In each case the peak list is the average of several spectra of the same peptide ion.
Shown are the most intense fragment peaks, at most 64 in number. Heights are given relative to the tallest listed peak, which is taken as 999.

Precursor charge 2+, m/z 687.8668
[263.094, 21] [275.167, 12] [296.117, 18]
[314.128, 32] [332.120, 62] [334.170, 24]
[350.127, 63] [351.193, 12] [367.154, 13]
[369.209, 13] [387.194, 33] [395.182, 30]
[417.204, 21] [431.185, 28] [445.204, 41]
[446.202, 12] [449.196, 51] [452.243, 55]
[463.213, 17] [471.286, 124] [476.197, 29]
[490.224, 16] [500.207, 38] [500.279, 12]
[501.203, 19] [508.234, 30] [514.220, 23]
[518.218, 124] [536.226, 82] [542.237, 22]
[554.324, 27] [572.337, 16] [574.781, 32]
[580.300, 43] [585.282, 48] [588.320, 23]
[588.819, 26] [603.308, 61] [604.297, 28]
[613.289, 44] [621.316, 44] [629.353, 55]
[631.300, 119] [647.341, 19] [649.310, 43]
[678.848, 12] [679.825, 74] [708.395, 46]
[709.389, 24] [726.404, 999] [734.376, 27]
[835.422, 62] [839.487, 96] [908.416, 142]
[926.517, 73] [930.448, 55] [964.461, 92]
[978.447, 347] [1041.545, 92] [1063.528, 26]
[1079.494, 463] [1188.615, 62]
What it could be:
- SVFDSIPGTPVQK, 0.99
PTMs: none; Monoisotopic mass: 1373.7191 Da; Bond coverage: 9 of 12; Order not fixed by the main ion series: S1-V2, P10-V11, Q12-K13
What each peak is: 263.094 is internal FD | 275.167 is y2 | 332.120 is internal FDS-18 | 334.170 is b3 | 350.127 is internal FDS | 369.209 is internal IPGT | 431.185 is b4-18 | 449.196 is b4 | 452.243 is internal PGTPV | 463.213 is internal FDSI | 471.286 is y4 | 508.234 is a5 | 518.218 is b5-18 | 536.226 is b5 | 554.324 is y5-18 | 572.337 is y5 | 580.300 is internal PGTPVQ | 621.316 is a6 | 629.353 is y6 | 631.300 is b6-18 | 649.310 is b6 | 678.848 is precursor-18^2+ | 708.395 is y7-18 | 709.389 is y7-18 M+1 | 726.404 is y7 | 839.487 is y8 | 926.517 is y9 | 1041.545 is y10 | 1188.615 is y11

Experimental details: This sample is of Zea mays origin. Fragmentation by CID.